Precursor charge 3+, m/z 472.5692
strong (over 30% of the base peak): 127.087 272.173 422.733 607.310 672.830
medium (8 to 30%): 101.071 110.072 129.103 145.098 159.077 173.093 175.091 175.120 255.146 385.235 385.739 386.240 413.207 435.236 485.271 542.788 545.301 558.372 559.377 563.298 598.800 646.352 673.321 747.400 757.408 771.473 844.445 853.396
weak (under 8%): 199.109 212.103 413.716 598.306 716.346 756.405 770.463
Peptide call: AMEDRLHQPYR
Certainty: secure
Modifications: none; Molecular formula: C60H94N20O18S; Calculated monoisotopic mass: 1414.6776 Da; Share of listed intensity explained: 37%; Backbone bonds with an ion: 8 of 10; Observed mass: 1414.686 Da; Peptide ends: one end was not made by the enzyme; Residues whose order the peaks leave open: R5-L6, P9-Y10
Labelled peaks:
  175.12 y1
  435.24 y3
  563.30 y4
  485.27 y7 2+
  542.79 y8 2+
  607.31 y9 2+
  672.83 y10 2+
  716.35 b6
  853.40 b7
  598.31 y9-H2O 2+
  598.80 y9-NH3 2+
  175.09 a2
  101.07 imm(Q)
  110.07 imm(H)

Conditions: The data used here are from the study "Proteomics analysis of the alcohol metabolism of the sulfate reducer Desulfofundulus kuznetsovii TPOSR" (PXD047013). Sample origin: Desulfofundulus sp. TPOSR. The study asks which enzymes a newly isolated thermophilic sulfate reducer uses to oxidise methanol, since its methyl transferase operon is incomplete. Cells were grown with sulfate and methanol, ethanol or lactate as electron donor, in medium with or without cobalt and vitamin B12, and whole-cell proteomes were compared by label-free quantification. Sample details: strain: TPOSR (DSM 110707); genome: GCF_011393055.1; material: cells; time: mid-exponential phase. Cleavage enzyme: trypsin. The fragmentation method was HCD, and the measurements were made on Orbitrap Exploris 480.